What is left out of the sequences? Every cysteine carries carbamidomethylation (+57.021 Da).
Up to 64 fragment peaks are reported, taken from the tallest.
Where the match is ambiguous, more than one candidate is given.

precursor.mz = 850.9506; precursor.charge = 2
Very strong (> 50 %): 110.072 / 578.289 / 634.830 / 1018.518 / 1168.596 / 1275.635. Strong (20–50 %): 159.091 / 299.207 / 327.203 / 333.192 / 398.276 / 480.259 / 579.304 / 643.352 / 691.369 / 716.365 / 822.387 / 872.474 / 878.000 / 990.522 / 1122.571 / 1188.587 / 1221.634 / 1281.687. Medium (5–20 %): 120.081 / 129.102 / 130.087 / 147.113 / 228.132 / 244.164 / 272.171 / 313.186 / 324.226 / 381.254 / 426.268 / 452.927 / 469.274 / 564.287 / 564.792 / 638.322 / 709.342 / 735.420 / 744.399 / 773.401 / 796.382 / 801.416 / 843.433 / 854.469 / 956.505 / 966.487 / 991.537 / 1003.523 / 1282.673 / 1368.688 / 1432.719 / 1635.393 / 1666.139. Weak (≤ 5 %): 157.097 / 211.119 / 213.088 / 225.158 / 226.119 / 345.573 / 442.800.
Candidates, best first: {"VGIGVSGQMHGVVFWK": 0.99}
Chemical formula: C79H121N21O19S; Theoretical neutral mass: 1699.8868 Da; Explained intensity: 46%; Bond coverage: 13 of 15; Protein match: Sedoheptulokinase (SHPK, Q9UHJ6); Location: 85-100; Protein's organism: Homo sapiens; Precursor neutral mass: 1699.887 Da; Order not fixed by the main ion series: G7-Q8, G11-V12
Assigned peaks: 110.072 immonium H, 120.081 immonium F, 129.102 a2, 130.087 y1-NH3, 147.113 y1, 157.097 b2, 159.091 immonium W, 228.132 int. GIG, 299.207 a4, 327.203 b4, 333.192 y2, 398.276 a5, 426.268 b5, 480.259 y3, 638.322 y11++, 716.365 y13++, 735.420 y6, 801.416 y15++, 872.474 y7, 966.487 b10, 1003.523 y8, 1122.571 b12, 1188.587 y10, 1221.634 b13, 1275.635 y11, 1368.688 b14

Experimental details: The analysed material came from Homo sapiens. Ions fragmented via HCD.